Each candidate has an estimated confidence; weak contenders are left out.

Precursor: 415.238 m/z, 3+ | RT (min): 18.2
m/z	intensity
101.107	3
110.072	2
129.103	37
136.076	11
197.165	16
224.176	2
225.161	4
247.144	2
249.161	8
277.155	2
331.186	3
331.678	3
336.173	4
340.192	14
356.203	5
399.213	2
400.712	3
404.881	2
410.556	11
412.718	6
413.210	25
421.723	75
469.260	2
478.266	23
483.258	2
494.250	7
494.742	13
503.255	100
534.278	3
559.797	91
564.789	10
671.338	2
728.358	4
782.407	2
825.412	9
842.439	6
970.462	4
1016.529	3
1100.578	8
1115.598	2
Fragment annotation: 1016.529: y8, 1115.598: y9 +V, 101.107: a1, 110.072: imm(H), 136.076: imm(Y)
Leading candidate: KVLDKAHRNY
Probability: 60%
Measured neutral mass: 1242.692 Da

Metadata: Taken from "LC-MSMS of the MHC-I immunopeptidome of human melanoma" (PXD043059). The sample was prepared from Homo sapiens. Sample details: extract: MHC class I immunoprecipitated peptides. Prep note: protease digestion skipped. Measurements were performed with orbitrap as the instrument.